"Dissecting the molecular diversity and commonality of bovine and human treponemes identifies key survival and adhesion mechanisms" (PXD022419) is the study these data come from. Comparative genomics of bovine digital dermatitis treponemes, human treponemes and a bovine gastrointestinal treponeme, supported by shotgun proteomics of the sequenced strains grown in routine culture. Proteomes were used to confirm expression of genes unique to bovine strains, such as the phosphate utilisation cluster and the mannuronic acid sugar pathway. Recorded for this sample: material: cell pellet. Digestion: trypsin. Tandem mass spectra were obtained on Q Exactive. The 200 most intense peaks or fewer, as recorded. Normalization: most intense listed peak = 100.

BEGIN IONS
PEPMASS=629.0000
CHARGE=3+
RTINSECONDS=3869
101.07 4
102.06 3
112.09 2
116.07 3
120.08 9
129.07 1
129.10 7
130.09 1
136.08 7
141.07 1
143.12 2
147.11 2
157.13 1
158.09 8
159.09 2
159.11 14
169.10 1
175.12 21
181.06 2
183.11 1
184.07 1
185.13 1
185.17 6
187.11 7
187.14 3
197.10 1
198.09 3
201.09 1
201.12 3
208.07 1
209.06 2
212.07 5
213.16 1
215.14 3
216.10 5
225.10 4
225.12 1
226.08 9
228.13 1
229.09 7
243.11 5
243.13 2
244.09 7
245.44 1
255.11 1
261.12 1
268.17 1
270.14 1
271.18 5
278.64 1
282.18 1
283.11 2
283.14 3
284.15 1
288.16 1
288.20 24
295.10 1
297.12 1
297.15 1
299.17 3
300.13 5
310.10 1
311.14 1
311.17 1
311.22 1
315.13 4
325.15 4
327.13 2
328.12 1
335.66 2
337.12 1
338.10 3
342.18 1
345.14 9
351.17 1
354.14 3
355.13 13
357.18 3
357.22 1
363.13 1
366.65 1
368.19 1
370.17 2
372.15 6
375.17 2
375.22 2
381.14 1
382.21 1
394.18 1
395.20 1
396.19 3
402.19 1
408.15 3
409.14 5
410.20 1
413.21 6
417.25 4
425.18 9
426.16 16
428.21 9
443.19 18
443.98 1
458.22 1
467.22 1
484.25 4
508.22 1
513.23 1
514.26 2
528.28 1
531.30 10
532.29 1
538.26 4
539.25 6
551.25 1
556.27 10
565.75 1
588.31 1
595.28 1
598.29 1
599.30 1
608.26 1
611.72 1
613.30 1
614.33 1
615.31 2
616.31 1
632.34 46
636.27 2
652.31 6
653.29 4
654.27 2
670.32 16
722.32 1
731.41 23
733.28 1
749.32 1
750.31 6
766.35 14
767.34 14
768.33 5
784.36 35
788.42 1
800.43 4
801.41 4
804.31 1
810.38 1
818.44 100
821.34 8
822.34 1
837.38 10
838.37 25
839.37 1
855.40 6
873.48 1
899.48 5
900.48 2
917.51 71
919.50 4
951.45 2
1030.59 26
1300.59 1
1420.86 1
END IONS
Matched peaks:
y1: 175.12
y2: 288.20
y3: 417.25
y5: 632.34
y6: 731.41
y7: 818.44
y8: 917.51
y9: 1030.59
b2: 243.11
b3: 372.15
b4: 443.19
b5: 556.27
b6: 670.32
b7: 784.36
b8: 855.40
y1-NH3: 158.09
y2-NH3: 271.18
y4-NH3: 514.26
y5-H2O: 614.33
y5-NH3: 615.31
y7-H2O: 800.43
y7-NH3: 801.41
b2-H2O: 225.10
b2-NH3: 226.08
b3-H2O: 354.14
b3-NH3: 355.13
b4-H2O: 425.18
b4-NH3: 426.16
b5-H2O: 538.26
b5-NH3: 539.25
b6-H2O: 652.31
b6-NH3: 653.29
b7-H2O: 766.35
b7-NH3: 767.34
b8-H2O: 837.38
b8-NH3: 838.37
b9-NH3: 951.45
a1: 101.07
a5: 528.28
internal-AL-CO: 157.13
internal-VS-CO: 159.11
internal-VS-H2O: 169.10
internal-VT-H2O: 183.11
internal-AL: 185.13
internal-LV-CO: 185.17
internal-VS: 187.11
internal-TN-H2O: 198.09
internal-EA: 201.09
internal-VT: 201.12
internal-LV: 213.16
internal-EL-CO: 215.14
internal-TN: 216.10
internal-EL-H2O: 225.12
internal-LN: 228.13
internal-NN: 229.09
internal-EL: 243.13
internal-NE: 244.09
internal-SVT-H2O: 270.14
internal-SVT: 288.16
internal-NEA-H2O: 297.12
internal-ALN: 299.17
internal-NNA: 300.13
internal-NEA: 315.13
internal-TNE-H2O: 327.13
internal-LNN: 342.18
internal-TNE: 345.14
internal-NEL: 357.18
internal-ALNN: 413.21
internal-TNEL: 458.22
immonium E: 102.06
immonium R-NH3: 112.09
b8-NH3 M+1: 839.37
ID: QNEALNNALVSVTNELR
Confidence: 0.99
Modified residues: none | Formula: C78H133N25O29 | Monoisotopic mass: 1883.9701 Da | Precursor error: +4.3 ppm | Matched intensity: 79% | Bond coverage: 14 of 16 | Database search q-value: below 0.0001 | Protein match: PpiC domain-containing protein (HMPREF9195_00652, A0AA87NS34) | Order not fixed by the main ion series: Q1-N2, T13-N14